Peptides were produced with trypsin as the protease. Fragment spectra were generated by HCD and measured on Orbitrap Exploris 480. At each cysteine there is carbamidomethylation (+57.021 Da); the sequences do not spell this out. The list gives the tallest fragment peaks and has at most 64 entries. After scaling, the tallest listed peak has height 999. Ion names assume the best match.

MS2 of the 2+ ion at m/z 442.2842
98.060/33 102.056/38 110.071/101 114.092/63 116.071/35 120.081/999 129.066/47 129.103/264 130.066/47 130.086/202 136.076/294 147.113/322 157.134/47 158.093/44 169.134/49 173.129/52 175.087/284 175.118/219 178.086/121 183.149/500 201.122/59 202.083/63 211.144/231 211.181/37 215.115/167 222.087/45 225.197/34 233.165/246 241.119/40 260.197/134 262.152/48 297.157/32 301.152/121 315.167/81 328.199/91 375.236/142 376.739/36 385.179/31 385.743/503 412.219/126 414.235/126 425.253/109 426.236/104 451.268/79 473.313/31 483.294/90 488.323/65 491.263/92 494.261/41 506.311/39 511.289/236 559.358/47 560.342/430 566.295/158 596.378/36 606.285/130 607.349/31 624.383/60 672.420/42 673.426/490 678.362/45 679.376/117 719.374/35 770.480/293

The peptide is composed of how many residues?
A total of 8 residues.

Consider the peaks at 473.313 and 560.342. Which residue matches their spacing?
Gap of 87.029 observed, consistent with residue mass 87.032 for serine (S).

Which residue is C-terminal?
K, lysine.

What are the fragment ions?
  147.11 y1 +K
  260.20 y2 +L
  473.31 y4 +NV
  560.34 y5 +S
  673.43 y6 +L
  770.48 y7 +P
  385.74 y7^2
  211.14 b2 +LP
  129.10 y1-H2O
  130.09 y1-NH3
  376.74 y7-H2O^2
  607.35 b6-NH3
  183.15 a2
  297.16 internal LSN-H2O
  301.15 internal SNV
  315.17 internal LSN
  412.22 internal PLSN
  414.24 internal LSNV
  511.29 internal PLSNV

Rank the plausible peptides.
LPLSNVLK
Confidence: 99%
Alternatives: -

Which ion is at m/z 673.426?
mz=673.426; ion=y6; description=the last 6 residues (LSNVLK), charge 1+

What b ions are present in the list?
b2.

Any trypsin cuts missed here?
Missed cleavages: none.

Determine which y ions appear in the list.
y1, y2, y4, y5, y6 and y7.